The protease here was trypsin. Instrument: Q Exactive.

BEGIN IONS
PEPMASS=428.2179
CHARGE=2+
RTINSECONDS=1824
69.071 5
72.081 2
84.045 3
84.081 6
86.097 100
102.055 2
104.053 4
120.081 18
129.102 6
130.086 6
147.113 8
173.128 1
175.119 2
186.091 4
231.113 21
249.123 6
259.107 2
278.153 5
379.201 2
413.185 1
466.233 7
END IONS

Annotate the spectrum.
84.045 → imm. E-H2O
84.081 → imm. K-NH3
86.097 → imm. L/I
102.055 → a1+
104.053 → imm. M
120.081 → imm. F
129.102 → y1-H2O+
130.086 → y1-NH3+
147.113 → y1+
249.123 → a2+
259.107 → b2-H2O+
278.153 → y2+
379.201 → y3+
466.233 → y4+

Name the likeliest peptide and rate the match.
EFISTMK (confidence 0.99)